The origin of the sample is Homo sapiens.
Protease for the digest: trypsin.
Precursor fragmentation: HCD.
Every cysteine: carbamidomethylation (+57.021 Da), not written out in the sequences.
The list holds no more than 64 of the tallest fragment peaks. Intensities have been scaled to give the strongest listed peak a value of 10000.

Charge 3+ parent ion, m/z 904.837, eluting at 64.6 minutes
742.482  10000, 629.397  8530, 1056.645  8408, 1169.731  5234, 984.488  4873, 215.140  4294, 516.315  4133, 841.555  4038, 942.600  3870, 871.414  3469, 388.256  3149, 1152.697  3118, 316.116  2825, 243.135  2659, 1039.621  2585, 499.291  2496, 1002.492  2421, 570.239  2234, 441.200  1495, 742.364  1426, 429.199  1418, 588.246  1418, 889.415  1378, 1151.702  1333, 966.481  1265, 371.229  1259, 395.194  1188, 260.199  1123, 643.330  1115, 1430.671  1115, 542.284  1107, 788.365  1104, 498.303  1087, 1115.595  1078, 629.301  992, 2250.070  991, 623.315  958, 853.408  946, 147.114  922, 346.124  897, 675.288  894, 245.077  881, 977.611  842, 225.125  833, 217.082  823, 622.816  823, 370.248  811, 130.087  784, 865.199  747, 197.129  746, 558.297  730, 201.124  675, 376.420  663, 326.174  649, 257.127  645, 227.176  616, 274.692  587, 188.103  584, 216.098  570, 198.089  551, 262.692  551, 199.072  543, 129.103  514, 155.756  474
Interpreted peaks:
y1 +K	147.11
y2 +L	260.20
y3 +Q	388.26
y4 +Q	516.32
y5 +L	629.40
y6 +L	742.48
y7 +V	841.56
y8 +T	942.60
y9 +N	1056.65
y10 +L	1169.73
b2 +EL	243.14
b5 +TDE	588.25
b6 +S	675.29
b7 +L	788.37
b8 +T	889.42
b9 +L	1002.49
b10 +L	1115.60
b13 +EAD	1430.67
y1-H2O	129.10
y1-NH3	130.09
y3-H2O	370.25
y3-NH3	371.23
y4-H2O	498.30
y4-NH3	499.29
y9-NH3	1039.62
y10-H2O	1151.70
y10-NH3	1152.70
b2-H2O	225.13
b3-H2O	326.17
b4-H2O	441.20
b5-H2O	570.24
b8-H2O	871.41
b9-H2O	984.49
a2	215.14
NT-CO internal	188.10
NT-H2O internal	198.09
TD-H2O internal	199.07
SL internal	201.12
NT internal	216.10
TD internal	217.08
LL internal	227.18
DE internal	245.08
QQ internal	257.13
EAD internal	316.12
TDE internal	346.12
LEAD internal	429.20
Possible sequences:
  ELTDESLTLLEADILNTVLLQQLK, 99%
Mods: none
Elemental formula: C120H206N28O42
Bond coverage: 18 of 23
From protein: UBX domain-containing protein 2B (UBXN2B, Q14CS0)
Residues: 308-331
Order not shown by the fragments: E1-L2, T3-E5, E11-D13